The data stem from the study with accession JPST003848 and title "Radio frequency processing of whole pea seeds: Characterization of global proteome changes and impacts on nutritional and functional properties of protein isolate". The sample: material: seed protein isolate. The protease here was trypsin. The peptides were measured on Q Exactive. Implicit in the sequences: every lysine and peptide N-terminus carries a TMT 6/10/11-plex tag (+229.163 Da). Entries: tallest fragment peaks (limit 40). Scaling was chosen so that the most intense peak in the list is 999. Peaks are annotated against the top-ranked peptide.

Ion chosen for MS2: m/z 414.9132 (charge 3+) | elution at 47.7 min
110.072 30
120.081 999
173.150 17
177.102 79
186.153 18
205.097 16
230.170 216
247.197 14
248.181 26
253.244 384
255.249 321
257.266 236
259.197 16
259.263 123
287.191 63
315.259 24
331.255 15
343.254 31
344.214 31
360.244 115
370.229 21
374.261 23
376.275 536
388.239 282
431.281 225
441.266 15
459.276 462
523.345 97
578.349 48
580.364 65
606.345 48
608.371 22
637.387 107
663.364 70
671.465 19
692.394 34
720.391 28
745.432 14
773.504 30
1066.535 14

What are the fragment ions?
Imm-F = 120.081, int(FG-CO) = 177.102, int(FG) = 205.097, intact tag = 230.170, a1 = 259.197, b1 = 287.191, a2 = 360.244, b2-H2O = 370.229, y1 = 376.275, b2 = 388.239, a3 = 431.281, b3-H2O = 441.266, b3 = 459.276, y2 = 523.345, a4 = 578.349, y3 = 580.364, b4 = 606.345, y4 = 637.387, b5 = 663.364, a6 = 692.394, b6 = 720.391

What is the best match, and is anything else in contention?
GTAFGGFK (confidence 99%)